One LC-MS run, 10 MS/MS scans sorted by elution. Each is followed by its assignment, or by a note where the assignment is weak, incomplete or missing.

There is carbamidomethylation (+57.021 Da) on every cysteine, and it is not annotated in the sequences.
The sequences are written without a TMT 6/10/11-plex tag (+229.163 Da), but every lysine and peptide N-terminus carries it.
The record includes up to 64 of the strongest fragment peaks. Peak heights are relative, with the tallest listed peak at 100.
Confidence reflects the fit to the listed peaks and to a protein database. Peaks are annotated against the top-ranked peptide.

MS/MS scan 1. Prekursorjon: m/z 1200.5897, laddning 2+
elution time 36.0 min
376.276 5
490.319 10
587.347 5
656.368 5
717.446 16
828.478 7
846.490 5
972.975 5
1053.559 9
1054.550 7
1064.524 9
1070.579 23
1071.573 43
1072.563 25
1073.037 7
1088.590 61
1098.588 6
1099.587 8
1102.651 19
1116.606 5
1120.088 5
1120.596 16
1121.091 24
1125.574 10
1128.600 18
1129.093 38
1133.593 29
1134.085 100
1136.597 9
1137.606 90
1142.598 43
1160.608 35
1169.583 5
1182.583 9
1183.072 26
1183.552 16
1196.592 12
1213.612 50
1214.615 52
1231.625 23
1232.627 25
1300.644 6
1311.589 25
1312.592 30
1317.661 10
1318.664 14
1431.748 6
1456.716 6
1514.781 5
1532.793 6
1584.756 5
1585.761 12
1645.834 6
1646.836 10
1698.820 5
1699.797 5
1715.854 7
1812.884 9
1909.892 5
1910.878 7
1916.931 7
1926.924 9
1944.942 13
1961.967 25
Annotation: y1 376.276, y2 490.319, b3 587.347, b4-H3PO4 656.368, y4 717.446, y5-H2O 828.478, y5 846.490, y7-H2O 1070.579, y7-NH3 1071.573, y7 1088.590, b8-H3PO4 1098.588, b8-H3PO4 M+1 1099.587, b9-H3PO4 1213.612, b9-H3PO4 M+1 1214.615, y9-NH3 1300.644, b9 1311.589, b9 M+1 1312.592, y9 1317.661, y9 M+1 1318.664, b12-H3PO4 1584.756, b12-H3PO4 M+1 1585.761, y12 1645.834, y12 M+1 1646.836
Leading candidate: RSNS(+79.97)NTINDQNENINK isolated at M+1
Estimated confidence: 85%
Other contenders: RS(+79.97)NSNTINDQNENINK isolated at M+1, 10%
Modified residues: phosphorylation on S4
Chemical formula: C88[13C]8H162N29[15N]2O38P
Theoretical neutral mass: 2398.1644 Da
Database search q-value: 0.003

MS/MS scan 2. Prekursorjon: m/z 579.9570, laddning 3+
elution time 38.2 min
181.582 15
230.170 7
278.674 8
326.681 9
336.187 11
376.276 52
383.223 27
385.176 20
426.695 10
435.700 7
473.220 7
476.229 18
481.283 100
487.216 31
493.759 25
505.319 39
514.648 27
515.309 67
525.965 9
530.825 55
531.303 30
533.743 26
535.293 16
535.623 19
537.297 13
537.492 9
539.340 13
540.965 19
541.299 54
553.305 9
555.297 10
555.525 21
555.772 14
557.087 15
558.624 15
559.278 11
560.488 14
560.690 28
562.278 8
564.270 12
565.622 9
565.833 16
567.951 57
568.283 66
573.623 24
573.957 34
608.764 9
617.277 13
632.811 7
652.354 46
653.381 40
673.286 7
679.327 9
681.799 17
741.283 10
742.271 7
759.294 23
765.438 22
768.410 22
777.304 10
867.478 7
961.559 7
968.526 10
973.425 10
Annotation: whole tag 230.170, b3-H3PO4^2 278.674, b4-H3PO4^2 336.187, y1 376.276, b4^2 385.176, b5-H2O^2 426.695, b5^2 435.700, b6-H2O^2 476.229, b7-H3PO4^2 493.759, b7-H2O^2 533.743, y2 539.340, parent-H2O^3 573.623, parent-H2O^3 M+1 573.957, y3 653.381, y4 768.410, y5 867.478, y6 968.526
Leading candidate: RS(+79.97)TDTVDNYK isolated at M+1
Estimated confidence: 60%
Other contenders: RST(+79.97)DTVDNYK isolated at M+1, 30%

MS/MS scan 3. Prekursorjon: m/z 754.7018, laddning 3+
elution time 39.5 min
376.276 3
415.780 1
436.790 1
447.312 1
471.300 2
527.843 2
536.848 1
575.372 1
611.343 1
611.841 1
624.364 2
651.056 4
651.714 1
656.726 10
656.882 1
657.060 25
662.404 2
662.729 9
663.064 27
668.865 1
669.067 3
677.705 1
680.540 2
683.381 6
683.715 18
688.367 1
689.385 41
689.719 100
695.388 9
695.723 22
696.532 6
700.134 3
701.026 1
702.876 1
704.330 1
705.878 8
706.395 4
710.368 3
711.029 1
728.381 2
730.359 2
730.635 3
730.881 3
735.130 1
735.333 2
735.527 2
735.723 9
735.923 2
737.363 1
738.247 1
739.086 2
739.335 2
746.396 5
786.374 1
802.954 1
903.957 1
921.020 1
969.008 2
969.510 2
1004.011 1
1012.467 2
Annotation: y1 376.276, b3^2 436.790, y2 447.312, b4-H3PO4^2 471.300, b5-H3PO4^2 527.843, y3 575.372, b6-H3PO4^2 611.343, b6-H3PO4^2 M+1 611.841, y4 662.404, y7-H3PO4 1012.467
Leading candidate: EKRS(+79.97)LS(+79.97)NS(+79.97)SQAK
Estimated confidence: 80%
Other contenders: EKRS(+79.97)LS(+79.97)NSS(+79.97)QAK, 5%

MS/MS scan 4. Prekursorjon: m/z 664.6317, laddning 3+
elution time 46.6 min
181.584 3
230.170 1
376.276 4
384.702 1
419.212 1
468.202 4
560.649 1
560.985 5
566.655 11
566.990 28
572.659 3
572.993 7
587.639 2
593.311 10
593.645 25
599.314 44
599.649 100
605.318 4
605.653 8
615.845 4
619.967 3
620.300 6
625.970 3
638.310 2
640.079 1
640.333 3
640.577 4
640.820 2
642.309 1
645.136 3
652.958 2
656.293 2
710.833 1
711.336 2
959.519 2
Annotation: whole tag 230.170, y1 376.276, y4-H3PO4^2 384.702, y5-H3PO4^2 468.202, b6 959.519
Leading candidate: HLTYTNS(+79.97)RS(+79.97)S(+79.97)K
Estimated confidence: 50%

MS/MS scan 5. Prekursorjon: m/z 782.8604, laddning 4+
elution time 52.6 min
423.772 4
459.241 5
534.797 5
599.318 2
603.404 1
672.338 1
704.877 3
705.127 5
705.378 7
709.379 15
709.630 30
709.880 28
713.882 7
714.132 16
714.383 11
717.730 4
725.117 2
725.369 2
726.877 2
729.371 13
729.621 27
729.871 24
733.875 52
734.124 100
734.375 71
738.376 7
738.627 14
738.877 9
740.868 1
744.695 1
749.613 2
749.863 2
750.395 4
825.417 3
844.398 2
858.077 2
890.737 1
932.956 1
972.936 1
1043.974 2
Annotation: y5^2 423.772, b2 459.241, b5^2 534.797, b6^2 599.318, y3 603.404, y9-H3PO4^2 672.338, b9-H3PO4^2 726.877, y10-H3PO4^2 740.868, b10^2 844.398, y17^3 890.737
Leading candidate: NDHKDES(+79.97)SVHS(+79.97)FNS(+79.97)SRLNK
Estimated confidence: 30%
Other contenders: NDHKDESS(+79.97)VHS(+79.97)FNS(+79.97)SRLNK, 25%; NDHKDES(+79.97)SVHSFNS(+79.97)S(+79.97)RLNK, 10%; NDHKDESS(+79.97)VHSFNS(+79.97)S(+79.97)RLNK, 10%

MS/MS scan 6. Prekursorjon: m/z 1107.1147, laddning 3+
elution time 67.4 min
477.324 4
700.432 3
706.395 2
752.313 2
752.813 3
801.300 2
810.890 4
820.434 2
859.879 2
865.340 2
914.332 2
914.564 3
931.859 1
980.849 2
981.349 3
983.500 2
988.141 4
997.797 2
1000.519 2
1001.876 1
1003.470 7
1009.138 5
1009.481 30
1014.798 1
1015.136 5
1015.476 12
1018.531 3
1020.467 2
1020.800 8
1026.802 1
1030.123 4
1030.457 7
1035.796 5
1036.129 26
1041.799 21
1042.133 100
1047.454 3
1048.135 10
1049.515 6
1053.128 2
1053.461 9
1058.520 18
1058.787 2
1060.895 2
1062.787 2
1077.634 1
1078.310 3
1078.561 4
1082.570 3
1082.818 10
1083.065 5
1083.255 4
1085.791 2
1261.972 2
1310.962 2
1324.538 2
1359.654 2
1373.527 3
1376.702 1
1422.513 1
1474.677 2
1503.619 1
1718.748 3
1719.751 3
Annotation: y2 477.324, b4 700.432, y4 706.395, y10-H3PO4^2 752.313, y10-H3PO4^2 M+1 752.813, y10^2 801.300, b12-H3PO4^2 810.890, y5 820.434, b12^2 859.879, y12-H2O^2 914.332, b6 914.564, y13-H3PO4^2 931.859, y13^2 980.849, y13^2 M+1 981.349, y6 983.500, b7 1077.634, parent-CH4SO^3 1085.791, b9 1359.654, b10-H3PO4 1376.702, b10 1474.677, y10-H3PO4 1503.619, b12 1718.748, b12 M+1 1719.751
Leading candidate: RQSVTIYS(+79.97)DDEDS(+79.97)HM(+15.99)S(+79.97)YNNDTK
Estimated confidence: 85%
Modified residues: phosphorylation on S8, phosphorylation on S13, oxidation on M15 and phosphorylation on S16
Chemical formula: C122[13C]8H204N33[15N]2O58P3S
Theoretical neutral mass: 3318.3232 Da
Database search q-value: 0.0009

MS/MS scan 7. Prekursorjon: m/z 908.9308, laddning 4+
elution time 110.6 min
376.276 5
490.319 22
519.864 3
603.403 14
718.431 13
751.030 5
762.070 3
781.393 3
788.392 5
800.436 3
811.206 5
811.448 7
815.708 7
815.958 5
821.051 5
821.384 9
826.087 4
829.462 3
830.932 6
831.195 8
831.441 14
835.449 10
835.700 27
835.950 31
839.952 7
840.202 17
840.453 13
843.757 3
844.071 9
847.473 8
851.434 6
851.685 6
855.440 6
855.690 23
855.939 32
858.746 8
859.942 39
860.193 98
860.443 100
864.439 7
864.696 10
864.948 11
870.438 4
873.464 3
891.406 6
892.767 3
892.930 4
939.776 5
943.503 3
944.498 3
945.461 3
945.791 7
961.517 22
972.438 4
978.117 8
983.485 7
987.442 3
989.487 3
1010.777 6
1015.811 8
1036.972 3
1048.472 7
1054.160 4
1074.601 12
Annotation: y1 376.276, y2 490.319, b5-H3PO4^2 519.864, y3 603.403, y4 718.431, b8^2 781.393, y5-H2O 829.462, b9^2 830.932, y5 847.473, b17^3 891.406, y6-H2O 943.503, y6-NH3 944.498, y6 961.517, b19^3 972.438, b12-H2O^2 983.485, b20^3 1010.777, b21^3 1048.472, y7 1074.601
Leading candidate: RILKS(+79.97)S(+79.97)EEVGEHT(+79.97)NS(+79.97)IINEDINK
Estimated confidence: 85%
Modified residues: phosphorylation on S5, phosphorylation on S6, phosphorylation on T13 and phosphorylation on S15
Chemical formula: C134[13C]12H249N36[15N]3O59P4
Theoretical neutral mass: 3631.6947 Da
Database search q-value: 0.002

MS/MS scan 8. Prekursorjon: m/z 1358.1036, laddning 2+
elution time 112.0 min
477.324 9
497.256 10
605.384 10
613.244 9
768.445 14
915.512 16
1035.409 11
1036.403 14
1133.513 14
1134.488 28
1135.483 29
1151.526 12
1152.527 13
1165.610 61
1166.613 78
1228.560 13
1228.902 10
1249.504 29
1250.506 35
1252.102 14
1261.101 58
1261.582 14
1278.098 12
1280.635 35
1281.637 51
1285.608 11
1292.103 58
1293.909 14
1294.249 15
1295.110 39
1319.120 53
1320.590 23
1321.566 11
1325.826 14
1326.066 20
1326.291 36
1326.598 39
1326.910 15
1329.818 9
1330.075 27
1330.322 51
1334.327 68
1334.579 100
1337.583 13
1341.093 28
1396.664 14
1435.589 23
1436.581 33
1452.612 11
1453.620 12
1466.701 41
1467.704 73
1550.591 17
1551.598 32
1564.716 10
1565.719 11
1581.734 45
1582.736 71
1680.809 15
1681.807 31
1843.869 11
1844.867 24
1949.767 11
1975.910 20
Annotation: y2 477.324, y3 605.384, y4 768.445, y5 915.512, b6 1035.409, b6 M+1 1036.403, b7 1134.488, b7 M+1 1135.483, b8-H3PO4 1151.526, b8-H3PO4 M+1 1152.527, y7 1165.610, y7 M+1 1166.613, b8 1249.504, b8 M+1 1250.506, y8 1280.635, y8 M+1 1281.637, b10-H3PO4 1337.583, b10 1435.589, b10 M+1 1436.581, b11-H3PO4 1452.612, b11-H3PO4 M+1 1453.620, y10 1466.701, y10 M+1 1467.704, b11 1550.591, y11-NH3 1564.716, y11-NH3 M+1 1565.719, y11 1581.734, y11 M+1 1582.736, y12 1680.809, y12 M+1 1681.807, y13 1843.869, y13 M+1 1844.867
Leading candidate: S(+79.97)TNEMYVN(+0.98)ADDSYFYQTK
Estimated confidence: 80%

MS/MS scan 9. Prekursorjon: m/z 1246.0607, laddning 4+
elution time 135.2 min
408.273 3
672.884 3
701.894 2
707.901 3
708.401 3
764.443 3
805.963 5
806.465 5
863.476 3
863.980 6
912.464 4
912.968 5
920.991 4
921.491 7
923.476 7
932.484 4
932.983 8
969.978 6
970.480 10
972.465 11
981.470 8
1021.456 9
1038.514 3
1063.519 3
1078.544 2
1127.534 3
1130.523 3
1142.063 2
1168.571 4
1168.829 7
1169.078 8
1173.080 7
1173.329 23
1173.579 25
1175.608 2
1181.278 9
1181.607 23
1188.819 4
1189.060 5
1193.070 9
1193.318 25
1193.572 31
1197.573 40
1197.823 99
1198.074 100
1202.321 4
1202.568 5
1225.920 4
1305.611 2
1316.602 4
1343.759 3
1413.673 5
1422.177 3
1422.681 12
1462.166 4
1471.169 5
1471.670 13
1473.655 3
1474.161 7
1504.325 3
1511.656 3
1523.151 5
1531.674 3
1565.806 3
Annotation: b3^2 408.273, b9^2 707.901, b9^2 M+1 708.401, b10^2 764.443, b11-H3PO4^2 805.963, b11-H3PO4^2 M+1 806.465, b12-H3PO4^2 863.476, b12-H3PO4^2 M+1 863.980, b12^2 912.464, b12^2 M+1 912.968, b13-H3PO4^2 920.991, b13-H3PO4^2 M+1 921.491, b13^2 969.978, b13^2 M+1 970.480, y12-H3PO4^2 972.465, y12^2 1021.456, b16-H3PO4^2 1078.544, b16^2 1127.534, b8 1343.759, b23-NH3^2 1462.166
Leading candidate: LKDEGNVEALT(+79.97)DDGEEGSINEADPYSDYFSS(+79.97)DS(+79.97)KK
Estimated confidence: 10%
Other contenders: LKDEGNVEALT(+79.97)DDGEEGSINEADPYS(+79.97)DYFSSDS(+79.97)KK, 10%; LKDEGNVEALT(+79.97)DDGEEGSINEADPYSDYFS(+79.97)SDS(+79.97)KK, 10%; LKDEGNVEALT(+79.97)DDGEEGSINEADPYSDYFS(+79.97)S(+79.97)DSKK, 10%

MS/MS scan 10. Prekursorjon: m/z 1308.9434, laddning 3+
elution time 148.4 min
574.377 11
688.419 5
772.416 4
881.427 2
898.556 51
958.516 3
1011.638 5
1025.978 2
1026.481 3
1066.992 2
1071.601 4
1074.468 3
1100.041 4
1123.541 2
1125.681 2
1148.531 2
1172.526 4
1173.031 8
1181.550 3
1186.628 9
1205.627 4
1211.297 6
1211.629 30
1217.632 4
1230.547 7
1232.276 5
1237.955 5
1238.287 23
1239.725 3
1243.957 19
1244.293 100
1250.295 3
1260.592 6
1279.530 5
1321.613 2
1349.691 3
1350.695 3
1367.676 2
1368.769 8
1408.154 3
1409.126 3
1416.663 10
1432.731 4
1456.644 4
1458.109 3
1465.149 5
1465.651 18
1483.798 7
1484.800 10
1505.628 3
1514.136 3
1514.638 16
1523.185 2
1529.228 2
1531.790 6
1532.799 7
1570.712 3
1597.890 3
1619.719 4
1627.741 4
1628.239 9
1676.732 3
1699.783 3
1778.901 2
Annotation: y3 574.377, y4 688.419, b5 772.416, y6 898.556, b7 958.516, y7 1011.638, b8 1071.601, b16^2 1074.468, y8 1125.681, y17^2 1148.531, b18-H3PO4^2 1172.526, b18-H3PO4^2 M+1 1173.031, b9 1186.628, y9 1239.725, b10 1349.691, b10 M+1 1350.695, y10 1368.769, b11-H3PO4 1432.731, b23-H3PO4^2 1465.149, y11 1483.798, y11 M+1 1484.800, b23-NH3^2 1505.628, b23^2 1514.136, b12-H3PO4 1531.790, b12-H3PO4 M+1 1532.799
Leading candidate: NNNSISVLDYT(+79.97)VS(+79.97)HDVT(+79.97)LDENNIPLNPTK
Estimated confidence: 95%
Modified residues: phosphorylation on T11, phosphorylation on S13 and phosphorylation on T17
Chemical formula: C154[13C]8H263N40[15N]2O64P3
Theoretical neutral mass: 3923.8038 Da
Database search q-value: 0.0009

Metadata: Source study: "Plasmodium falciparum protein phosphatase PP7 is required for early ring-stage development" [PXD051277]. The sample was sourced from Plasmodium falciparum 3D7. The study examines the role of the calcium-dependent phosphatase PP7 in asexual blood-stage Plasmodium falciparum using a rapamycin-inducible DiCre gene disruption line. Schizonts from vehicle (DMSO) and rapamycin-treated PP7-HA:loxP parasites (five replicates each) were pooled into one TMT10plex set for phosphoproteomics, so each run mixes both conditions. Saponin-lysed schizont pellets, urea lysis, LysC/trypsin digestion, TMT10plex labelling and pooling, SMOAC (TiO2 then Fe-NTA) phosphopeptide enrichment, basic reversed-phase fractionation; Orbitrap Eclipse with HCD MS2 or SPS-MS3 acquisition. Sample conditions: strain: 3D7 DiCre PP7-HA:loxP; material: schizonts (saponin-lysed parasite pellet); medium: RPMI 1640 with Albumax II in human erythrocytes; extract: SMOAC phosphopeptide enrichment, basic reversed-phase fractionation; tmt channels: vehicle (DMSO) vs rapamycin-induced PP7 disruption, 5 each; fraction: fraction 4. Enzymatic digestion was performed using trypsin. How were the spectra acquired? On Orbitrap Eclipse, using CID.